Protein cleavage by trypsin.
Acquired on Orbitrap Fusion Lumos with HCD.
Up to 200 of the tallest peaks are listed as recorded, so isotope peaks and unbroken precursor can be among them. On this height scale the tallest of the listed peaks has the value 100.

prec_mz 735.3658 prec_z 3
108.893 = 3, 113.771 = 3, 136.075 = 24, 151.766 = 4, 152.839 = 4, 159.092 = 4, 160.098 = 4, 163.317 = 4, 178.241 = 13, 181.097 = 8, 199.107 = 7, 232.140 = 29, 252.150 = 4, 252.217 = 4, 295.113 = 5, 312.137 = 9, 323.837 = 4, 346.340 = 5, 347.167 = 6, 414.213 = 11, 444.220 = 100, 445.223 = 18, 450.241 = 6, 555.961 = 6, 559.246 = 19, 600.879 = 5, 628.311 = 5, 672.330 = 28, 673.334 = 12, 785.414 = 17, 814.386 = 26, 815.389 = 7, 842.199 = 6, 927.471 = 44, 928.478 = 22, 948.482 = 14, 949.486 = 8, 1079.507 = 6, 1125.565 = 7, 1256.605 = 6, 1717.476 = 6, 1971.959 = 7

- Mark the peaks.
  232.140 y2; 347.167 y3; 444.220 y4; 559.246 y5; 672.330 y6; 785.414 y7; 948.482 y8; 1079.507 y9; 414.213 b3; 628.311 b5; 814.386 b6; 927.471 b7; 1125.565 b9; 1256.605 b10; 181.097 int(PT-H2O); 199.107 int(PT); 295.113 int(MY); 136.075 immonium Y; 159.092 immonium W; 445.223 y4 isotope; 673.334 y6 isotope; 815.389 b6 isotope; 928.478 b7 isotope; 949.486 y8 isotope

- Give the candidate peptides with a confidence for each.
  {"LYHVDWIPTMYLIDPN[Deamidated]GR": "99%"}

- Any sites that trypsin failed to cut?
  No missed cleavages.

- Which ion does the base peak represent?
  The signal at m/z 444.220 is annotated y4: the last 4 residues (PNGR), charge 1+.

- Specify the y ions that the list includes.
  y2, y3, y4, y5, y6, y7, y8 and y9.

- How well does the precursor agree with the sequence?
  The expected m/z is 735.3663, making the error -0.7 ppm.